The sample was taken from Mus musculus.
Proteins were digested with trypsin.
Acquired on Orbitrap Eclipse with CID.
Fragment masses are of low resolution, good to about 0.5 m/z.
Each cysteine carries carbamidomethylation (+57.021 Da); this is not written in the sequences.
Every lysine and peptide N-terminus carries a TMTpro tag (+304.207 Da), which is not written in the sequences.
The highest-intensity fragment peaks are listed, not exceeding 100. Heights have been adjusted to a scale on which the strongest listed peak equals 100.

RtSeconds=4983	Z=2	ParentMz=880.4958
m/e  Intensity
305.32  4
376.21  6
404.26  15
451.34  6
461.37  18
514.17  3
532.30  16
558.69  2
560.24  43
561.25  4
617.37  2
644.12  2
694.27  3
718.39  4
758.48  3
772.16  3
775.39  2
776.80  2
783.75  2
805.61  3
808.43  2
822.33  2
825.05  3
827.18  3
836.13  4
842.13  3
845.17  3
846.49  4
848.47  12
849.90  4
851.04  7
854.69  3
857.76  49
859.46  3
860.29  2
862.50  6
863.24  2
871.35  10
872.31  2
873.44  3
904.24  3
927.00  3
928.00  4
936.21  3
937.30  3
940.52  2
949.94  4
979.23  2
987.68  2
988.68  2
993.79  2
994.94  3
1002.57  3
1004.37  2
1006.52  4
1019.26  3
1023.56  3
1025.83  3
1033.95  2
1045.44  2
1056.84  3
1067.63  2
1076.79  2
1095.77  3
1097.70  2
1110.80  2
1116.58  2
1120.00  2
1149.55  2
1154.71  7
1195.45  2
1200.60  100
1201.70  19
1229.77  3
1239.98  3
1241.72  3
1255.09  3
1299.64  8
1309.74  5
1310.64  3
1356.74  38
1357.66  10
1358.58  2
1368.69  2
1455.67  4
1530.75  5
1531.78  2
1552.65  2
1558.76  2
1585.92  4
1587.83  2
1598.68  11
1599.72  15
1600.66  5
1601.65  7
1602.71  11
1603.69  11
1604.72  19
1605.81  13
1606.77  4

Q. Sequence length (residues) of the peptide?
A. Its length is 14 residues.

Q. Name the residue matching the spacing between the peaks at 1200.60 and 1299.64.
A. With a residue mass of 99.07, valine (V) matches the gap of 99.04.

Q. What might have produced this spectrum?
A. VGVPTETGALT(fo)LNR, probable

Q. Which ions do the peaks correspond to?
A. 376.21 = a1, 404.26 = b1, 461.37 = b2, 532.30 = a3, 560.24 = b3, 561.25 = b3 M+1, 758.48 = b5, 859.46 = a6, 871.35 = precursor-18(2+), 873.44 = y8, 1002.57 = y9, 1116.58 = b9, 1200.60 = y11, 1201.70 = y11 M+1, 1229.77 = b10, 1299.64 = y12, 1356.74 = y13, 1357.66 = y13 M+1, 1585.92 = b13

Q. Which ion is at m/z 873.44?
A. The peak at m/z 873.44 is assigned to y8, which represents the last 8 residues (TGALTLNR), charge 1+.